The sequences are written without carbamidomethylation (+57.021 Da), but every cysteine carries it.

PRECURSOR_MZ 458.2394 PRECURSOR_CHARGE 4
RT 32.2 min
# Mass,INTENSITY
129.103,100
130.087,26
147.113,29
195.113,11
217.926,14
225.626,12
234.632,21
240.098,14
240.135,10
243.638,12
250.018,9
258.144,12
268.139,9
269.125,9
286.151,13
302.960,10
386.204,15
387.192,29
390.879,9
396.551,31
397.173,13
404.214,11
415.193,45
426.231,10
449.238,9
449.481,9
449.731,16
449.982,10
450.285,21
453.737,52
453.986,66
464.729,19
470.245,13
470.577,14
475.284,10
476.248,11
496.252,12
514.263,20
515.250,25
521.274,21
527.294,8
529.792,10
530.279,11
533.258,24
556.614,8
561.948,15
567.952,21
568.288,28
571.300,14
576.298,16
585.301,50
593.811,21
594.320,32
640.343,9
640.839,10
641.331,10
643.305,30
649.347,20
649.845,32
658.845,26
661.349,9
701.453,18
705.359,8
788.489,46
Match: EREVEERLQKEQEK
Posterior probability: 99%
Modified residues: none | Elemental formula: C75H128N24O29 | Protein: Eukaryotic translation initiation factor 4B (EIF4B, P23588) | Protein positions: 373-386 | Taxon: Homo sapiens
Matched peaks: {"y1-H2O": 129.10, "y1-NH3": 130.09, "y1": 147.11, "y2-H2O": 258.14, "b2-H2O": 268.14, "b2-NH3": 269.13, "b2": 286.15, "y3-H2O": 386.20, "y9+++": 396.55, "y3": 404.21, "b3": 415.19, "parent-H2O++++": 453.74, "parent-NH3++++": 453.99, "b7++": 464.73, "b11+++": 476.25, "b4-H2O": 496.25, "b4": 514.26, "y4-H2O": 515.25, "b8++": 521.27, "internal ERLQ": 527.29, "y4": 533.26, "b13+++": 561.95, "b9-H2O++": 576.30, "b9++": 585.30, "y9++": 594.32, "b10-H2O++": 640.34, "b10-NH3++": 640.84, "b5": 643.31, "b10++": 649.35, "y10-H2O++": 649.85, "y10++": 658.85, "y5": 661.35, "b11-NH3++": 705.36}

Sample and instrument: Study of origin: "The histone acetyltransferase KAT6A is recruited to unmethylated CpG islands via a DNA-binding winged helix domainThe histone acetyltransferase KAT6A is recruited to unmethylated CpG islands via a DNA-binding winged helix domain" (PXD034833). The sample derives from Homo sapiens. Affinity purification–mass spectrometry to identify interaction partners of the histone acetyltransferase KAT6A. FLAG-HA-tagged wild-type KAT6A, a winged helix WH1 KQ-AA DNA-binding mutant and a FLAG-HA-GFP control were stably expressed in HEK293 cells and immunoprecipitated, in biological triplicates. Whole cell NP-40 extracts; FLAG M2 agarose immunoprecipitation; on-bead trypsin digestion after reduction/alkylation; nanoLC C18 25 cm, 50-min gradient; Q Exactive HF data-dependent top10 acquisition, label free. Experimental condition: strain: HEK293; material: cells; extract: FLAG immunoprecipitation. Proteolytic enzyme: trypsin. Instrument used: Q Exactive HF. Fragmentation used: HCD.